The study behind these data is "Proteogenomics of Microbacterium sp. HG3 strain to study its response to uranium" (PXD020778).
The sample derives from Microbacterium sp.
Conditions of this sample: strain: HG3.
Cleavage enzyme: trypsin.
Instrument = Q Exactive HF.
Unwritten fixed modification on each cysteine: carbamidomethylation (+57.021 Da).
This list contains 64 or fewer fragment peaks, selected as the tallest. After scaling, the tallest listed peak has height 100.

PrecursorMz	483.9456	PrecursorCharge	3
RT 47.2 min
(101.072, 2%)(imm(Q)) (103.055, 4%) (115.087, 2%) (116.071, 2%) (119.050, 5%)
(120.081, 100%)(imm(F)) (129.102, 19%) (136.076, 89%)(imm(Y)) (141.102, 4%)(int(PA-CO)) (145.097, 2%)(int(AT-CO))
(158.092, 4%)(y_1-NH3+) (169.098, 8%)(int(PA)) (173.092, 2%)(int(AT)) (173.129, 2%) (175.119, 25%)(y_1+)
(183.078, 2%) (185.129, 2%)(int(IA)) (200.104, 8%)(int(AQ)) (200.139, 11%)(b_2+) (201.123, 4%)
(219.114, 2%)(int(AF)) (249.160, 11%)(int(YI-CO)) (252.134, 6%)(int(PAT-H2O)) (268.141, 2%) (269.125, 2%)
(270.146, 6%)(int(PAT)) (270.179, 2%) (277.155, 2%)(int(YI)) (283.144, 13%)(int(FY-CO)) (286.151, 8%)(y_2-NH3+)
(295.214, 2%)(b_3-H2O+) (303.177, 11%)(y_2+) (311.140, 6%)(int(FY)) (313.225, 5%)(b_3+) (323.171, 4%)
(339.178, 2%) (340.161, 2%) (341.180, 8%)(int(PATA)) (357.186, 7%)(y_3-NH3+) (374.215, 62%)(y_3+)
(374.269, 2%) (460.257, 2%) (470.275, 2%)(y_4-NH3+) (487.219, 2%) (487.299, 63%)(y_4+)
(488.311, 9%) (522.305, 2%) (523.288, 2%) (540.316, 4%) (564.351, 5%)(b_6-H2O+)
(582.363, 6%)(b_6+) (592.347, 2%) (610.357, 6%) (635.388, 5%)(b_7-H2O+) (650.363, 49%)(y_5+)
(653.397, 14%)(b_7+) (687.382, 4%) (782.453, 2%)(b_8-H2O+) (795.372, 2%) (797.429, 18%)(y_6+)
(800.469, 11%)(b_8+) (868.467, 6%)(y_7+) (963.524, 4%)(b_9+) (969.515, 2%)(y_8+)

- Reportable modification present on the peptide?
  Modifications to report: none.

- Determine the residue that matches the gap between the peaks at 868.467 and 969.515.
  The gap equals 101.048 and corresponds to threonine (T), which has a residue mass of 101.048.

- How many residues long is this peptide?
  The peptide has 13 residues.

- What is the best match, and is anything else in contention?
  AKIPATAFYIAQR (near certain)

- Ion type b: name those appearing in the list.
  b2, b3, b6, b7, b8 and b9.

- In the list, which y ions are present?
  y1, y2, y3, y4, y5, y6, y7 and y8.

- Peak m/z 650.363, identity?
  The annotation at m/z 650.363 is y_5+, which stands for the last 5 residues (YIAQR), charge 1+.